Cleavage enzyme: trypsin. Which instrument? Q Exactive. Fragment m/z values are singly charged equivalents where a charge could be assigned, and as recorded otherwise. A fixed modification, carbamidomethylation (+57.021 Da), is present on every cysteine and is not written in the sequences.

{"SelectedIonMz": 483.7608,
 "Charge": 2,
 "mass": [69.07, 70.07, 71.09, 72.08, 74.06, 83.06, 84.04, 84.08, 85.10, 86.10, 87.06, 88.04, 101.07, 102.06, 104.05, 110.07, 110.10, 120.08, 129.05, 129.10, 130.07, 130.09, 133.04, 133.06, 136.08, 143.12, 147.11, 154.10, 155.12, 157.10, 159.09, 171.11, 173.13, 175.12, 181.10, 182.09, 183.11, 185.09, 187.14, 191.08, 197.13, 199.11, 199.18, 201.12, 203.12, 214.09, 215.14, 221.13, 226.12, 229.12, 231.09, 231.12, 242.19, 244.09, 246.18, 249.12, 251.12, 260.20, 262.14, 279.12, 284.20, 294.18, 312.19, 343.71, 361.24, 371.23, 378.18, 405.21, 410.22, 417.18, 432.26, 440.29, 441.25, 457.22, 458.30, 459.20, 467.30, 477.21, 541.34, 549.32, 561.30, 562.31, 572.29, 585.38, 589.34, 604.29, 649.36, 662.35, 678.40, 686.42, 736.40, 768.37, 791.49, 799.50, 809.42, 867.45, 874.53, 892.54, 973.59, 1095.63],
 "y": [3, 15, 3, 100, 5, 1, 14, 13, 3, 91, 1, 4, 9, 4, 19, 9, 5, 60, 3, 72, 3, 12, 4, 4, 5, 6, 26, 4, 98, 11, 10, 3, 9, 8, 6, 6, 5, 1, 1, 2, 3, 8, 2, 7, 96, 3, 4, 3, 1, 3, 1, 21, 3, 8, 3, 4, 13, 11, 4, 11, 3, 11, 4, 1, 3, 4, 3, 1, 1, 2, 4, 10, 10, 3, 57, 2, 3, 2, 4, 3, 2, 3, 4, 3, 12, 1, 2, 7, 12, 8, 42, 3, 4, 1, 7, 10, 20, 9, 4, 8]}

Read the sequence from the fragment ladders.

The precursor's neutral mass is 965.507 Da, given m/z 483.7608 and charge 2+.

Reading the y ions from the C-terminus, with water plus a proton (19.018) as the start:
y1 147.11: +128.09 = K
y2 260.20: +113.09 = L/I
y3 361.24: +101.04 = T
y4 458.30: +97.06 = P
y5 589.34: +131.04 = M
y6 736.40: +147.06 = F
y7 867.45: +131.05 = M
MH+ exceeds the last y ion by 99.06, corresponding to V

The peptide assignment is VMFMPTIK, for which the calculated mass is 965.508 Da. Caveat: nothing in these steps tells L from I.

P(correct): 99%
Assigned peaks: [(70.07, "P immonium"), (72.08, "V immonium"), (74.06, "T immonium"), (84.08, "K-NH3 immonium"), (86.10, "L/I immonium"), (104.05, "M immonium"), (120.08, "F immonium"), (129.10, "y1-H2O"), (130.09, "y1-NH3"), (147.11, "y1"), (171.11, "int. PT-CO"), (181.10, "int. PT-H2O"), (187.14, "int. TI-CO"), (197.13, "int. TI-H2O"), (199.11, "int. PT"), (203.12, "a2"), (215.14, "int. TI"), (231.12, "b2"), (242.19, "y2-H2O"), (251.12, "int. MF-CO"), (260.20, "y2"), (279.12, "int. MF"), (294.18, "int. PTI-H2O"), (312.19, "int. PTI"), (361.24, "y3"), (440.29, "y4-H2O"), (458.30, "y4"), (589.34, "y5"), (736.40, "y6"), (867.45, "y7")]